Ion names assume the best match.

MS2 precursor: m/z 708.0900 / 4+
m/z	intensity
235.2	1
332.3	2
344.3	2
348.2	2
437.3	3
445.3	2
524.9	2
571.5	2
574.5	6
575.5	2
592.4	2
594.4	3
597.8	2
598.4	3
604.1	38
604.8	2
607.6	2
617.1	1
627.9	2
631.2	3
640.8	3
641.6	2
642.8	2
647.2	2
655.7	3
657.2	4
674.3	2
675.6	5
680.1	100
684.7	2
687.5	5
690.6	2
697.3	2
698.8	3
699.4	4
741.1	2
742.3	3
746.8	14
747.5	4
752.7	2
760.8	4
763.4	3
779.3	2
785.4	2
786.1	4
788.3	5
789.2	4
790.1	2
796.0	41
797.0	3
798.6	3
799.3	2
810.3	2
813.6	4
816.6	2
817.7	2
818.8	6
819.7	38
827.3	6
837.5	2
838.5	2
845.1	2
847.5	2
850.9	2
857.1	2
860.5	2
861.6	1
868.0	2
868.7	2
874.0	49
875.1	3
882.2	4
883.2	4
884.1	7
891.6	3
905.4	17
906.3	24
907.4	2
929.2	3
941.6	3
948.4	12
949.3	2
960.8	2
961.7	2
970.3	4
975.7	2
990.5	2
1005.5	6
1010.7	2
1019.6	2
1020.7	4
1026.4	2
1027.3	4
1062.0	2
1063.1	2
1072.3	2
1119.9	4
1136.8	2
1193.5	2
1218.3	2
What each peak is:
437.3,y3 +HDR(+10)
905.4,y14++
604.1,y14+++
1062.0,y17++ +ALE
796.0,y19+++ +FD
819.7,y20+++ +A
874.0,y21+++ +Y
906.3,y22+++ +P
746.8,y18+++ or b19-H2O+++
First choice: LPYAFDALEPHFDK(+8)ETMEIHHDR(+10) - 0.99
Mods: a heavy SILAC label on K14 and a heavy SILAC label on R23
Formula: C115[13C]12H183N27[15N]6O38S
Monoisotopic mass: 2828.3347 Da
Mass error: -1.3 ppm
Cleavages seen: 7 of 22
From protein: Superoxide dismutase [Mn/Fe] 1 (sodA, P0A0J1)
Taxon: Staphylococcus aureus
Measured neutral mass: 2828.331 Da

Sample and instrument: The sample was taken from Staphylococcus aureus subsp. aureus str. Newman. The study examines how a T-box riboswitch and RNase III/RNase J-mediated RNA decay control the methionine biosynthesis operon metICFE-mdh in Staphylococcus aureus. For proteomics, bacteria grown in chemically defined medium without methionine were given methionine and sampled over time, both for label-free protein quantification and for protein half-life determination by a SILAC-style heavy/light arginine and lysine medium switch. The enzyme used for digestion was trypsin. MS2 fragmentation method: CID. MS2 resolution: low (0.5 m/z tolerance).